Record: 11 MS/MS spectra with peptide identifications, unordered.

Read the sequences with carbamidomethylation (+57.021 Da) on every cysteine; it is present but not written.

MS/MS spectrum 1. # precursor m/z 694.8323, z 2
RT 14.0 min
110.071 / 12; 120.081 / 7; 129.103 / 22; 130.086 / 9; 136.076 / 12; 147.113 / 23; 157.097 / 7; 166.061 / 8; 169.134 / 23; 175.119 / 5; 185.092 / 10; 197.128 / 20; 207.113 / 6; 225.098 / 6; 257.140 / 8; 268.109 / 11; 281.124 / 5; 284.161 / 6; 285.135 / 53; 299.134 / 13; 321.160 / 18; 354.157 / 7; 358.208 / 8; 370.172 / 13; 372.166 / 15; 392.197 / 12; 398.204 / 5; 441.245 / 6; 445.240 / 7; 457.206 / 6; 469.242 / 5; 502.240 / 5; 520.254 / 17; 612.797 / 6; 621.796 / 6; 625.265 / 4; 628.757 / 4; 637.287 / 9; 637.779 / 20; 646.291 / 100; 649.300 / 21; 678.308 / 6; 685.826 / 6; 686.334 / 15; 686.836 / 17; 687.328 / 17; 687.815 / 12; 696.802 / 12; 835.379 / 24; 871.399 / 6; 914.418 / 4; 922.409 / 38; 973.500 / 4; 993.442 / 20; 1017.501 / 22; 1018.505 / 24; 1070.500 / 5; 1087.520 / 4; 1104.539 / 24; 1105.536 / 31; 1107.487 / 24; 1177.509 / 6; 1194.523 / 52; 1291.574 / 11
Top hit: FHSPSTTWSPNK
Chance of being right: 0.90
Alternative assignments: none found
Annotation: imm(H) (110.07) | imm(F) (120.08) | y1-H2O (129.10) | y1-NH3 (130.09) | y1 (147.11) | a2 (257.14) | internal SPN-H2O (281.12) | b2 (285.14) | internal SPN (299.13) | b3-H2O (354.16) | y3 (358.21) | b3 (372.17) | y4 (445.24) | precursor-H2O++ (685.83) | y9 (1017.50) | y9 isotope (1018.51) | y10 (1104.54) | y10 isotope (1105.54)

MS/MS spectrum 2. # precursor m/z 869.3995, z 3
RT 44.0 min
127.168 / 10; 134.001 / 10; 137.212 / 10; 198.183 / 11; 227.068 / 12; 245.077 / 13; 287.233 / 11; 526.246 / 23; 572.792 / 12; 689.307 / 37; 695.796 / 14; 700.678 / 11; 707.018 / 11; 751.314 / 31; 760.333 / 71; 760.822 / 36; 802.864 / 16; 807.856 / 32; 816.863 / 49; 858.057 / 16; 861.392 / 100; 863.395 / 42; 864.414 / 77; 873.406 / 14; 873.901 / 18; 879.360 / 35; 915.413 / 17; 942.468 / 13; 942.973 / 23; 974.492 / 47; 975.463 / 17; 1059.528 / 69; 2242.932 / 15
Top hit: EDEDPHRPPTSEELLTAYGYMR
Chance of being right: 0.90
Alternative assignments: none found
Annotation: b2-H2O (227.07) | b2 (245.08) | y4 (526.25) | y5 (689.31) | b12++ (695.80) | b13-H2O++ (751.31) | y6 (760.33) | b14-H2O++ (807.86) | b14++ (816.86) | y7 (861.39) | precursor-H2O+++ (863.40) | y15++ (864.41) | b15++ (873.41) | b15++ isotope (873.90) | b7 (879.36) | b16-NH3++ (915.41) | y16++ (942.47) | y16++ isotope (942.97) | y8 (974.49) | y18++ (1059.53)

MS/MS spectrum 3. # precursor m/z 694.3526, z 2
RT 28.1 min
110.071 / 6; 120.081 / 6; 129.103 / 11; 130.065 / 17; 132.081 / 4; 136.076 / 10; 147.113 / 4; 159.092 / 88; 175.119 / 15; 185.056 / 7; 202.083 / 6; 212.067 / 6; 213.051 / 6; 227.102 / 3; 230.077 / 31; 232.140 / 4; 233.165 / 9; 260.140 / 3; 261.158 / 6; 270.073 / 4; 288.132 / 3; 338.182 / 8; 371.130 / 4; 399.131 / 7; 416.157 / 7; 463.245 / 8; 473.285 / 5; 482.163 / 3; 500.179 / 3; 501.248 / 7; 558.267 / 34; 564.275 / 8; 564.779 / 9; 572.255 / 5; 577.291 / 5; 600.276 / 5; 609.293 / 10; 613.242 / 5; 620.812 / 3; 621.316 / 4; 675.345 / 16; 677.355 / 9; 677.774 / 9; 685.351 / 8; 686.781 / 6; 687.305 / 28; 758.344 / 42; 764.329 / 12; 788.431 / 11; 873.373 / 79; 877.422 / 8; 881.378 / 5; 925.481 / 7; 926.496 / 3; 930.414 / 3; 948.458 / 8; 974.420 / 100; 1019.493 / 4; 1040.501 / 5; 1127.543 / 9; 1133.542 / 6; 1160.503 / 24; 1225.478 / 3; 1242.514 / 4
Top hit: FLSDHLSDLQGR
Chance of being right: 0.99
Alternative assignments: none found
Annotation: imm(H) (110.07) | imm(F) (120.08) | y1 (175.12) | y2 (232.14) | a2 (233.17) | b2 (261.16) | y8++ (463.25) | y4 (473.29) | y10++ (564.28) | y10++ isotope (564.78) | b5 (600.28) | y11++ (620.81) | y11++ isotope (621.32) | y6 (675.35) | precursor-H2O++ (685.35) | y7 (788.43) | y8 (925.48) | y9 (1040.50) | y10 (1127.54)

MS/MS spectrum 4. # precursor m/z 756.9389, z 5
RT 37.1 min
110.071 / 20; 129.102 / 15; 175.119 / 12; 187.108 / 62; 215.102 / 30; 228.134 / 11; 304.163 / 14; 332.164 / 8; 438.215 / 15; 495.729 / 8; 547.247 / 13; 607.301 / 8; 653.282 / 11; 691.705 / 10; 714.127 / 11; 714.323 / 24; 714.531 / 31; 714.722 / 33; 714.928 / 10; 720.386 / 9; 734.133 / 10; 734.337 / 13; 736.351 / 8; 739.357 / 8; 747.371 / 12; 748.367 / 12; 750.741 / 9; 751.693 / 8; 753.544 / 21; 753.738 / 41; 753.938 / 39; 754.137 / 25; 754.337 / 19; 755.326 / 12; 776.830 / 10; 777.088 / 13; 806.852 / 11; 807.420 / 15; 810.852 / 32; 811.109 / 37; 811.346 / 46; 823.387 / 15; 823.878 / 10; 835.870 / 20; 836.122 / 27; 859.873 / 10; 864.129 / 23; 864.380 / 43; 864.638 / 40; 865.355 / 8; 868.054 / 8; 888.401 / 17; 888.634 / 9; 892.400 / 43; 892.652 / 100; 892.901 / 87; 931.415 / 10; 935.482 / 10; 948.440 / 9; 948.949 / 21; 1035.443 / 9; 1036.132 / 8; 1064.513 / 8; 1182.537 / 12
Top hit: DVINVHMEELSNHWQEEQEKAEDDAEKNEER
Chance of being right: 0.90
Alternative assignments: none found
Annotation: imm(H) (110.07) | y1 (175.12) | a2 (187.11) | b2 (215.10) | y2 (304.16) | y7++ (438.22) | y8++ (495.73) | y4 (547.25) | y11++ (653.28)

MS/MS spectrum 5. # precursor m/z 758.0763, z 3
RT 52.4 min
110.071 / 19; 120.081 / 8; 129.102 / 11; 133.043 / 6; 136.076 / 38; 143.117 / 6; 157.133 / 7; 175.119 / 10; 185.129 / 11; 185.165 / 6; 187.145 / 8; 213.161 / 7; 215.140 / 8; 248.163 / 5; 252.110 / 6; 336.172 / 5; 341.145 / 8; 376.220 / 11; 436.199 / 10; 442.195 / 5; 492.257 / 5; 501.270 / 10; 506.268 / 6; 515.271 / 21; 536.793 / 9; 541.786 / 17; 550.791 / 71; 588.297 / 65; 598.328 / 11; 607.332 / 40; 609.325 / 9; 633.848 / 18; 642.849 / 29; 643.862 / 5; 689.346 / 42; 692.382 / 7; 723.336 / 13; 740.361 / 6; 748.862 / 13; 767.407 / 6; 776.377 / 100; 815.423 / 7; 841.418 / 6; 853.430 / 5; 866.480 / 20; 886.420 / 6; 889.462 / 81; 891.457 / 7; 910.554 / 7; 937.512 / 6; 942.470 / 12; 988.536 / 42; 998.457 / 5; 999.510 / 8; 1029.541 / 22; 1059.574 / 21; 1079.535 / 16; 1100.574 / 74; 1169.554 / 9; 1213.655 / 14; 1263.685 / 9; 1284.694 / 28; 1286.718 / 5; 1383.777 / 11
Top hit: TLTGHVGTVYALAVISTPDQTK
Chance of being right: 0.99
Alternative assignments: none found
Annotation: imm(H) (110.07) | y1-H2O (129.10) | imm(Y) (136.08) | internal AL-CO (157.13) | internal AL (185.13) | internal VI-CO (185.17) | a2 (187.15) | internal VI (213.16) | b2 (215.14) | y2 (248.16) | y6-H2O++ (336.17) | internal PDQ (341.15) | y3 (376.22) | internal TPDQ (442.20) | b5-H2O (492.26) | b10-H2O++ (506.27) | b10++ (515.27) | b11-H2O++ (541.79) | b11++ (550.79) | y5 (588.30) | b12-H2O++ (598.33) | b12++ (607.33) | b13-H2O++ (633.85) | b13++ (642.85) | y6 (689.35) | b14++ (692.38) | b8 (767.41) | y7 (776.38) | b9 (866.48) | y8 (889.46) | y9 (988.54) | b10 (1029.54) | y10 (1059.57) | b11 (1100.57) | b12 (1213.66) | b13 (1284.69) | b14 (1383.78)

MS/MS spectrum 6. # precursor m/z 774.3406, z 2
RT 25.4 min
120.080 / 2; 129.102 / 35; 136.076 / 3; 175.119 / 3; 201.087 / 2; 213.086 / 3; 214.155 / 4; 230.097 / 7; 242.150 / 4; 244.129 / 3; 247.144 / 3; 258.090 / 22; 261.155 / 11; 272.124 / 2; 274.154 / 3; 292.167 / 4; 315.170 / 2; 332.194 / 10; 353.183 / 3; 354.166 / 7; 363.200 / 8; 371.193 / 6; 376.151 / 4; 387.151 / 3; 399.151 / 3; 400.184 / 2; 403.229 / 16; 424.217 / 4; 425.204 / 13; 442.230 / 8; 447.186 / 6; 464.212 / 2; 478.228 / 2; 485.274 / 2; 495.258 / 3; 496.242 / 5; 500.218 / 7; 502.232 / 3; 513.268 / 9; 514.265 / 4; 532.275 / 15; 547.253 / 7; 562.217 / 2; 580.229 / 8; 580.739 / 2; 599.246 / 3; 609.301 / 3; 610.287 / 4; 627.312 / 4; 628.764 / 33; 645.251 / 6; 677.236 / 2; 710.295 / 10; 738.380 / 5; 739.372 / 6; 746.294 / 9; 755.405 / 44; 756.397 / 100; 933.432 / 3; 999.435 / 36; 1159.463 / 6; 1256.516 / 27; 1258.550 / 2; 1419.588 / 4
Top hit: KYPCPECGSFFR
Chance of being right: 0.90
Alternative assignments: none found
Annotation: imm(F) (120.08) | imm(Y) (136.08) | y1 (175.12) | b2-H2O (274.15) | b2 (292.17) | y8++ (500.22) | y9++ (580.23) | y10++ (628.76) | y11++ (710.30) | y8 (999.44) | y9 (1159.46) | y10 (1256.52) | y11 (1419.59)

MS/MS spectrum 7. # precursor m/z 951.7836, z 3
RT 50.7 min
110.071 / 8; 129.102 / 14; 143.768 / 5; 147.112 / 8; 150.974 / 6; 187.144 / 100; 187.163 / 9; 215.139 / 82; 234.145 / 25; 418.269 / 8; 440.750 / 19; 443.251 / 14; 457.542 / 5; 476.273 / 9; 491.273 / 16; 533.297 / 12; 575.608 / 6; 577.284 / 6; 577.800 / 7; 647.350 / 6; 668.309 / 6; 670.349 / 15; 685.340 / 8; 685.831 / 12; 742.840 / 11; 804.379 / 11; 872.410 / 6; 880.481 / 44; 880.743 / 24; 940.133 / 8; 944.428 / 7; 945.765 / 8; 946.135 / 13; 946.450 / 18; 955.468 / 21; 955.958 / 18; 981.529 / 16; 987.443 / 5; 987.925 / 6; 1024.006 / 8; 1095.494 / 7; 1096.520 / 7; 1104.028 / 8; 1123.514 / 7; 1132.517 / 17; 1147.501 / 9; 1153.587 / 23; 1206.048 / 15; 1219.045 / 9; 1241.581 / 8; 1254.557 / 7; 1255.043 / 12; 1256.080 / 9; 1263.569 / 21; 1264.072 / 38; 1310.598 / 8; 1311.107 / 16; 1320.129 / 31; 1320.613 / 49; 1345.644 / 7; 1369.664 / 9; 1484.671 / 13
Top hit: TLLDFGCHPSLQDSEGDTPLHDAISK
Chance of being right: 0.99
Alternative assignments: none found
Annotation: imm(H) (110.07) | y1-H2O (129.10) | y1 (147.11) | a2 (187.14) | b2 (215.14) | y2 (234.15) | y4 (418.27) | y8++ (440.75) | b4 (443.25) | y9++ (491.27) | y5 (533.30) | b6 (647.35) | y6 (670.35) | b12++ (685.34) | b13++ (742.84) | y8 (880.48) | b8 (944.43) | precursor-H2O+++ (945.77) | y18-H2O++ (946.45) | y18++ (955.47) | y9 (981.53) | b18++ (987.44) | y19++ (1024.01) | y20-NH3++ (1095.49) | y21-H2O++ (1123.51) | y21++ (1132.52) | y11 (1153.59) | y22++ (1206.05) | b11 (1241.58) | y23-H2O++ (1254.56) | y23-NH3++ (1255.04) | y23++ (1263.57) | y23++ isotope (1264.07) | b24++ (1310.60) | y24-H2O++ (1311.11) | y24++ (1320.13) | b12 (1369.66) | b13 (1484.67)

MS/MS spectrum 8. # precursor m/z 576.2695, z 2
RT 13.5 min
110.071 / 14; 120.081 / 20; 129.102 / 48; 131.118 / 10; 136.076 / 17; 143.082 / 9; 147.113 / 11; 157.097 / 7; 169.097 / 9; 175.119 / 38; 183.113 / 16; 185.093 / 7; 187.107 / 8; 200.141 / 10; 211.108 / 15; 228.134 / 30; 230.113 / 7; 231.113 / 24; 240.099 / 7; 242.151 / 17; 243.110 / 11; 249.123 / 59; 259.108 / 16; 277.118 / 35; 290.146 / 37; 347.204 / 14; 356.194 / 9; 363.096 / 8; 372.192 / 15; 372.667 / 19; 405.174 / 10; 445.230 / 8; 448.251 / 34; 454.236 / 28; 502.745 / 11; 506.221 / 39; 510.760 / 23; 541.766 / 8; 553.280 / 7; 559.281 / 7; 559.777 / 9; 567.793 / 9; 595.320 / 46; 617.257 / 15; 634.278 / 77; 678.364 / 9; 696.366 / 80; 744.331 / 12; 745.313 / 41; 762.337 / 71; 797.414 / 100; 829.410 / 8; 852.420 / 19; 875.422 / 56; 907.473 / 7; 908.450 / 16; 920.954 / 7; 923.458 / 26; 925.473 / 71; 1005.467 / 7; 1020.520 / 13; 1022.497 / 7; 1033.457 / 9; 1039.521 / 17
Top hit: EFLQQTDDR
Chance of being right: 0.99
Alternative assignments: none found
Annotation: imm(F) (120.08) | y1 (175.12) | internal QT (230.11) | internal LQ (242.15) | a2 (249.12) | b2-H2O (259.11) | b2 (277.12) | y2 (290.15) | b3-H2O (372.19) | y6-H2O++ (372.67) | y3 (405.17) | y8-H2O++ (502.75) | y4 (506.22) | y5-NH3 (617.26) | y5 (634.28) | y6-H2O (744.33) | y6-NH3 (745.31) | y6 (762.34) | y7 (875.42) | y8-NH3 (1005.47) | y8 (1022.50)

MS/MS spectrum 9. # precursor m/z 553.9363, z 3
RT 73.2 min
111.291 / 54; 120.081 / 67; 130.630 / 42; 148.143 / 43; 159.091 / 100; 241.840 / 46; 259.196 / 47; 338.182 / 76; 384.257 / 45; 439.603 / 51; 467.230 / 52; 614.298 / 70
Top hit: SLHFFVEWFEYR
Chance of being right: 0.90
Alternative assignments: none found
Annotation: imm(F) (120.08) | imm(W) (159.09) | b3 (338.18) | y3 (467.23) | y4 (614.30)

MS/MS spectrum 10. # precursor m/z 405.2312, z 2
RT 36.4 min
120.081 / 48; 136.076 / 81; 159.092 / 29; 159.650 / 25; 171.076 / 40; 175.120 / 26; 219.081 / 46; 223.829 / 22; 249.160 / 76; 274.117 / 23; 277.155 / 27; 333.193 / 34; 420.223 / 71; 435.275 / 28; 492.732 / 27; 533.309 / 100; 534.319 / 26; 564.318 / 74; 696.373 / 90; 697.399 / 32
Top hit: IYLSSAR
Chance of being right: 0.99
Alternative assignments: none found
Annotation: imm(Y) (136.08) | y1 (175.12) | a2 (249.16) | b2 (277.16) | y3 (333.19) | y4 (420.22) | y5 (533.31) | y6 (696.37)

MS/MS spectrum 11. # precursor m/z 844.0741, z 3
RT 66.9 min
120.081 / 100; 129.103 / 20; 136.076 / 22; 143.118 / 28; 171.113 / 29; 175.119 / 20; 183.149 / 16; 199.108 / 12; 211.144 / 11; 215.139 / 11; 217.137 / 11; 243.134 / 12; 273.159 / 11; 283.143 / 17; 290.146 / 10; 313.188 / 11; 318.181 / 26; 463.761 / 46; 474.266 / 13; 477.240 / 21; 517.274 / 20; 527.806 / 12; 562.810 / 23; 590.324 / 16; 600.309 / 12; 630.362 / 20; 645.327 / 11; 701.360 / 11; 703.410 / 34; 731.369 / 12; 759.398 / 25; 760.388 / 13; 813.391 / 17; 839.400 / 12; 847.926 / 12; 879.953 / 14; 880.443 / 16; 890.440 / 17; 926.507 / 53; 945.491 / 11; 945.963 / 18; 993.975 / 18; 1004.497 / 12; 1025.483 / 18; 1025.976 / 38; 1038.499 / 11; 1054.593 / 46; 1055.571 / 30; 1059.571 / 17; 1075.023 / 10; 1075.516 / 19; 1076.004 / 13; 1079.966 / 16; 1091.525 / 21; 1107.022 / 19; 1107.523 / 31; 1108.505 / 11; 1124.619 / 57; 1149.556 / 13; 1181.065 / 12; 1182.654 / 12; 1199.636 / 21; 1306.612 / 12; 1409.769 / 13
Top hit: GLFYCMWM[+15.9949]QDKPLLQEELGR
Chance of being right: 0.85
Alternative assignments: GLFYCM[+15.9949]WMQDKPLLQEELGR (confidence 0.05)
Annotation under the best match: imm(F) (120.08) | imm(Y) (136.08) | a2 (143.12) | b2 (171.11) | y1 (175.12) | b3 (318.18) | y4 (474.27) | y9++ (527.81) | y6 (731.37) | y14++ (879.95) | y16++ (1025.48) | y16++ isotope (1025.98) | y9 (1054.59) | y17-CH4SO++ (1075.02) | y17-CH4SO++ isotope (1075.52) | y17++ (1107.02) | y17++ isotope (1107.52)

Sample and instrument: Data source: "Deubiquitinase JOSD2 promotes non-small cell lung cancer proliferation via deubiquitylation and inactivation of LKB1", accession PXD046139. Sample from Homo sapiens. The study asks how the deubiquitinase JOSD2 promotes non-small cell lung cancer growth, and it identifies LKB1 as a substrate whose kinase activity JOSD2 suppresses. Sample details: material: cell lysate affinity pull-down. Cleavage enzyme: trypsin. How were the spectra acquired? On Q Exactive Plus, using HCD.